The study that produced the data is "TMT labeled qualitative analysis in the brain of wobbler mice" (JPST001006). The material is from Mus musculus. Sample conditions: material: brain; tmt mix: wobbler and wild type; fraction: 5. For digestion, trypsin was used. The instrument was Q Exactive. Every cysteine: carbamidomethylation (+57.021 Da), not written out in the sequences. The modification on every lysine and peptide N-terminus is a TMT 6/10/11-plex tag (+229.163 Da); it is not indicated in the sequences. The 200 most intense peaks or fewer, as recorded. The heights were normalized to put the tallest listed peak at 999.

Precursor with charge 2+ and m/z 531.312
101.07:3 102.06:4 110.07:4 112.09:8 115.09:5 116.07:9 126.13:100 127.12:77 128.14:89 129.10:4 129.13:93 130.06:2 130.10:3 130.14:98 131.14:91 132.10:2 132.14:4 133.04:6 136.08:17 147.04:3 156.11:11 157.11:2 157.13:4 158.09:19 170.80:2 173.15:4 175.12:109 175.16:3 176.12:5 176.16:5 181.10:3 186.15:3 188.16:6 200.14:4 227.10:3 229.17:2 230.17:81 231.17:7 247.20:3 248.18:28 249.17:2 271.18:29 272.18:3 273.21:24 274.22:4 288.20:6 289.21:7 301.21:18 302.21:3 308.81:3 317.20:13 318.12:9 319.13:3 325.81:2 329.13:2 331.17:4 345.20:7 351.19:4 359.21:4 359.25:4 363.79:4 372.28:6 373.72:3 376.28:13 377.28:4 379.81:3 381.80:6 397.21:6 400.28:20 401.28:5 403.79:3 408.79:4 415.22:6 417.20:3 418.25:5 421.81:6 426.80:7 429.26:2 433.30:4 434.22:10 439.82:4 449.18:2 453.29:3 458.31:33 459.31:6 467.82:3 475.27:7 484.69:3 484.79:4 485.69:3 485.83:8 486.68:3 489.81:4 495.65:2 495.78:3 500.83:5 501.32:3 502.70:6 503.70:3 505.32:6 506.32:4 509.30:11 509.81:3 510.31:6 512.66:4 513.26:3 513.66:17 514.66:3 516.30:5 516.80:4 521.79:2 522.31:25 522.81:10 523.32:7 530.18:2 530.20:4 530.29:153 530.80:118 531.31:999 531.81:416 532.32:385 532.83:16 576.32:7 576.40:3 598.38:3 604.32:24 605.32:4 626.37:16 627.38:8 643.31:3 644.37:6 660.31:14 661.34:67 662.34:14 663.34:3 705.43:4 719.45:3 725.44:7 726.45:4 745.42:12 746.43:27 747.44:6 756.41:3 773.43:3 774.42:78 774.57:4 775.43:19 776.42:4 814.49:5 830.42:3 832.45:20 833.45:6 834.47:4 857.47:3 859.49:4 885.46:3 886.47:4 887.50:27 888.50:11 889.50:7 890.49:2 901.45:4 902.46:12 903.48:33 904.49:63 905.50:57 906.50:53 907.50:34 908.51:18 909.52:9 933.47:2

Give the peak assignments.
y1+ +R (175.12) | y2+ +I (288.20) | y4+ +GI (458.31) | y6+ +GE (644.37) | y7+ +T (745.42) | b1+ +S (317.20) | b2+ +T (418.25) | b3+ +G (475.27) | b4+ +E (604.32) | b5+ +G (661.34) | b6+ +I (774.42) | b7+ +I (887.50) | y1-H2O+ (157.11) | y1-NH3+ (158.09) | y2-NH3+ (271.18) | b6-H2O+ (756.41) | a1+ (289.21) | a4+ (576.32) | a6+ (746.43) | p-H2O++ (522.31) | p++ (531.31) | Imm-E (102.06) | Imm-R-NH3 (112.09) | intact tag (230.17) | reporter (126.13) | reporter (127.12) | reporter (128.14) | reporter (129.13) | reporter (130.14) | reporter (131.14) | reporter M+1 (132.14) | y1+ M+1 (176.12) | intact tag M+1 (231.17) | y2-NH3+ M+1 (272.18) | y4+ M+1 (459.31) | p-H2O++ M+1 (522.81) | p-H2O++ M+2 (523.32) | p++ M+1 (531.81) | b4+ M+1 (605.32) | b5+ M+1 (662.34) | b5+ M+2 (663.34) | a6+ M+1 (747.44) | b6+ M+1 (775.43) | b6+ M+2 (776.42) | b7+ M+1 (888.50) | b7+ M+2 (889.50)

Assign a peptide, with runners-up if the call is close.
STGEGIIR
Reliability: confident

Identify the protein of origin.
Calsyntenin-1 (Clstn1, Q9EPL2), residues 104 to 111.

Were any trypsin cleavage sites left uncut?
The peptide contains none.